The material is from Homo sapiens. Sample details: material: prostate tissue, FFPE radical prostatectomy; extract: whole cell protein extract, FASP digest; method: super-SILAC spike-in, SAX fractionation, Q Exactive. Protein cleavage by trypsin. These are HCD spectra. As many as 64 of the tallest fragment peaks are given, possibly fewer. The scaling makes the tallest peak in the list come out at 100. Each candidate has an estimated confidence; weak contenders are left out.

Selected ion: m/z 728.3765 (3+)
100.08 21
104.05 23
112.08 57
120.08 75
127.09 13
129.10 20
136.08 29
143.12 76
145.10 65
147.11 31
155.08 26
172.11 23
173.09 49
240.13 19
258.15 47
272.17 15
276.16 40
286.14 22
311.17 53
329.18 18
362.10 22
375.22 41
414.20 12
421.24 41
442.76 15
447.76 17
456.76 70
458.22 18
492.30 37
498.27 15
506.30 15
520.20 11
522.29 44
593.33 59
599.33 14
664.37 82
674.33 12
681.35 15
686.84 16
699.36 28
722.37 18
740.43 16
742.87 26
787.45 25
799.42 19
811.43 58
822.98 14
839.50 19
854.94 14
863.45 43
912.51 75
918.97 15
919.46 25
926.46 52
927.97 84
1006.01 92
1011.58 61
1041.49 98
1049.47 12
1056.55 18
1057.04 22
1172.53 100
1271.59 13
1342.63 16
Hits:
#1 ATKEQLK[Acetyl]AVMDDFAAFVEK - low, 40%
#2 ATK[Acetyl]EQLKAVMDDFAAFVEK - very low, 35%
#3 [Acetyl]-ATKEQLKAVMDDFAAFVEK - very low, 25%
Localization is not certain.
From protein: Albumin (ALB, P02768); Organism: Homo sapiens
Matched peaks (top candidate): 147.11 y1 | 276.16 y2 | 375.22 y3 | 522.29 y4 | 593.33 y5 | 664.37 y6 | 811.43 y7 | 926.46 y8 | 1041.49 y9 | 1172.53 y10 | 1271.59 y11 | 1342.63 y12 | 1006.01 y17 2+ | 173.09 b2 | 421.24 b7 2+ | 912.51 b8 | 456.76 b8 2+ | 1011.58 b9 | 506.30 b9 2+ | 686.84 b12 2+ | 129.10 y1-H2O | 258.15 y2-H2O | 155.08 b2-H2O | 447.76 b8-H2O 2+ | 145.10 a2 | 722.37 prec-H2O 3+ | 362.10 MDD internal | 104.05 Imm-M | 120.08 Imm-F | 143.12 Imm-K(ac)